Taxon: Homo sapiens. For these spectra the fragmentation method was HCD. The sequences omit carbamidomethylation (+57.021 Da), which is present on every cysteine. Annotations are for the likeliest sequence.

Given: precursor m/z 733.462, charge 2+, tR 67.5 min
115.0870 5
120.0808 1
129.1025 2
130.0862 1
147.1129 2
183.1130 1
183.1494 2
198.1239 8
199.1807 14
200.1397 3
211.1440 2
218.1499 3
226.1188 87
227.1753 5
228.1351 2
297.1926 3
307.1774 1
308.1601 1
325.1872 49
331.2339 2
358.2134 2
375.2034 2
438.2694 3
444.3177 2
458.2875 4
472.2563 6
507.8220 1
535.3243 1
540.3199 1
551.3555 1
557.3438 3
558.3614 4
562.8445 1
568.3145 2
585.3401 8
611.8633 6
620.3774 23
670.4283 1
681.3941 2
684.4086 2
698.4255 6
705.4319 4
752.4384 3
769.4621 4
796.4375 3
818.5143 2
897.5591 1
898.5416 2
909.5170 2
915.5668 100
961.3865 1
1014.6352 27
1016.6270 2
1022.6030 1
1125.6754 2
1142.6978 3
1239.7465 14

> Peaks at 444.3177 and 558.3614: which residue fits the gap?
Subtraction gives 114.0437, which matches the residue mass of asparagine (N) (114.0429).

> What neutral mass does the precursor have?
1464.909 Da = 2 × (m/z − 1.00728).

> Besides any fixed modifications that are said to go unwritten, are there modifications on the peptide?
No, none.

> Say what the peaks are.
mz,ion
147.1129,y1 +K
218.1499,y2 +A
331.2339,y3 +L
444.3177,y4 +I
558.3614,y5 +N
705.4319,y6 +F
818.5143,y7 +L
915.5668,y8 +P
458.2875,y8(2+)
1014.6352,y9 +V
507.8220,y9(2+)
1142.6978,y10 +Q
1239.7465,y11 +P
620.3774,y11(2+)
227.1753,b2 +II
551.3555,b5 +PQV
1022.6030,b9
129.1025,y1-H2O
130.0862,y1-NH3
200.1397,y2-H2O
898.5416,y8-NH3
1125.6754,y10-NH3
611.8633,y11-NH3(2+)
199.1807,a2
183.1494,IP-CO internal
198.1239,PQ-CO internal
211.1440,IP internal
226.1188,PQ internal
228.1351,QV internal
325.1872,PQV internal
358.2134,PLF internal
375.2034,LFN internal
438.2694,IPQV internal
472.2563,PLFN internal
535.3243,PQVPL internal
585.3401,PLFNI internal
698.4255,PLFNIL internal
120.0808,F immonium

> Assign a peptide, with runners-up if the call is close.
IIPQVPLFNILAK
Match probability: 99%